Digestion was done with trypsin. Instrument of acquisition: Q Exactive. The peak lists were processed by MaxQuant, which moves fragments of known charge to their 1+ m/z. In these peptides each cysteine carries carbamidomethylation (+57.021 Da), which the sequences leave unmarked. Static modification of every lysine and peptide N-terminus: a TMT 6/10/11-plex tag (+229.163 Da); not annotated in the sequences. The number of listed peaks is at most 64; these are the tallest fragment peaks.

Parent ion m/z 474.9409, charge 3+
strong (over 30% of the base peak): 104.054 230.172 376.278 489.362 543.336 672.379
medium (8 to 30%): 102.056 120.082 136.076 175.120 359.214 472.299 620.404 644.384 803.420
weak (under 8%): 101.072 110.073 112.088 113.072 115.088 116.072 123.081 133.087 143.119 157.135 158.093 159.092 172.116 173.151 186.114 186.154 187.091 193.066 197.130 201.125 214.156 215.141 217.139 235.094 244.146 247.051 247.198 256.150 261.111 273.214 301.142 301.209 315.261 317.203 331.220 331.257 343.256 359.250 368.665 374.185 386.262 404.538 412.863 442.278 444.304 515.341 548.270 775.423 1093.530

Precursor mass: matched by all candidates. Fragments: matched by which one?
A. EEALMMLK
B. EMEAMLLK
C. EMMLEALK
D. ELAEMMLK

Answer D: ELAEMMLK. Compare the matched b and y ions: 6 for A, 3 for B, 3 for C and 8 for D.

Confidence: 0.99
What each peak is: {"immonium E": 102.056, "immonium M": 104.054, "whole tag": 230.172, "a_1": 331.220, "b_1": 359.214, "y_1-NH3": 359.250, "y_1": 376.278, "a_2": 444.304, "b_2": 472.299, "y_2": 489.362, "a_3": 515.341, "b_3": 543.336, "y_3": 620.404, "a_4": 644.384, "b_4": 672.379, "a_5": 775.423, "b_5": 803.420}